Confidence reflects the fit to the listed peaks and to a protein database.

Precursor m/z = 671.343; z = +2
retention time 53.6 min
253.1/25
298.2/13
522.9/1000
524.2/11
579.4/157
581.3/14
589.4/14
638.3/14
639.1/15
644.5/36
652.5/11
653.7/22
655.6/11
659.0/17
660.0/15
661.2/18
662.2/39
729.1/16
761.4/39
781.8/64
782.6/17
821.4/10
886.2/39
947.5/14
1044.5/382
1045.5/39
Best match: LAIPWGDQENAK, 99%
Modifications: none
Chemical formula: C60H92N16O19
Matched intensity: 81%
Precursor neutral mass: 1340.671 Da
Residues the ladder does not order: L1-A2, P4-W5, G6-K12
Ions assigned: 761.4 = y7+ | 1044.5 = y9+ | 522.9 = y9++ | 579.4 = y10++ | 662.2 = p-H2O++ | 1045.5 = y9+ isotope

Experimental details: Origin (species): Magallana gigas. The sample: material: gill mitochondria. Enzyme used for proteolysis: trypsin. Peptides were fragmented with CID. Fragment masses are of low resolution, good to about 0.5 m/z.